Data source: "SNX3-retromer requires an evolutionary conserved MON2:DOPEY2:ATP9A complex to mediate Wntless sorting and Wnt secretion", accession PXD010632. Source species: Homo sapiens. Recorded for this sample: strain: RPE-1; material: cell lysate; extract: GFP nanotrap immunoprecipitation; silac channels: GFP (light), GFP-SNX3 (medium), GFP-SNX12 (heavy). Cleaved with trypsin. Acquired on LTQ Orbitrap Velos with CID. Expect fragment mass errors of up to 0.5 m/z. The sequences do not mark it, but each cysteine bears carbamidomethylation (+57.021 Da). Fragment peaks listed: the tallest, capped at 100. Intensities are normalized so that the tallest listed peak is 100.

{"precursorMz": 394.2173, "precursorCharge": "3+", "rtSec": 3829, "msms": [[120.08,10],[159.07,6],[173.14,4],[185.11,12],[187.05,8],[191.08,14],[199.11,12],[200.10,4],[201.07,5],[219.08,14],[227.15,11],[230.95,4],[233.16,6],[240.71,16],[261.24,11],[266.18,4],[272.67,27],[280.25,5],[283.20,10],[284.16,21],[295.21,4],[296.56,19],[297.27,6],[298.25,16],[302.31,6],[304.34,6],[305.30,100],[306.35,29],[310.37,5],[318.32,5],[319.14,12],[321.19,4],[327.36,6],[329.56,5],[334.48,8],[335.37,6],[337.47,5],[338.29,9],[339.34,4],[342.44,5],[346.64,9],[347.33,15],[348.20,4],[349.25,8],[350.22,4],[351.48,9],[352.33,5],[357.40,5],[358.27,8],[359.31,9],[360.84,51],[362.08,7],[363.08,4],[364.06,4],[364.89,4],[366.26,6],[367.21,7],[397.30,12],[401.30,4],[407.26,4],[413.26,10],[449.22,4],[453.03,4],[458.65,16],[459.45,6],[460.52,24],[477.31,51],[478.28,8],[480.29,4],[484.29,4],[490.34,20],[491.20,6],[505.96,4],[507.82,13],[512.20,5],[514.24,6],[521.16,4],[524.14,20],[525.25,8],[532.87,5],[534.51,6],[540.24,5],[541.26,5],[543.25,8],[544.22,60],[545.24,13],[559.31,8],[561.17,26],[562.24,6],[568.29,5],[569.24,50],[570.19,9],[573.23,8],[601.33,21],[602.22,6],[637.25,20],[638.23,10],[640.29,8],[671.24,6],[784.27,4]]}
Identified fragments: 185.11: y1 +R(+10); 284.16: y2 +V; 397.30: y3 +I; 199.11: y3++; 544.22: y4 +M(ox); 272.67: y4++; 201.07: b2 +SL; 227.15: b4++ +HD; 524.14: b5 +A; 637.25: b6 +I; 319.14: b6++; 784.27: b7 +M(ox); 525.25: b5 isotope; 545.24: y4 isotope; 638.23: b6 isotope
Leading candidate: SLHDAIM(ox)IVR(+10)
Chance of being right: 99%
Modified residues: oxidation on M7 and a heavy SILAC label on R10
Theoretical neutral mass: 1179.6309 Da
Precursor error: -0.7 ppm
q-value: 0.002
Protein match: T-complex protein 1 subunit eta (CCT7, Q99832)
Taxon: Homo sapiens
Observed mass: 1179.630 Da
Order taken from the database: S1-L2, H3-D4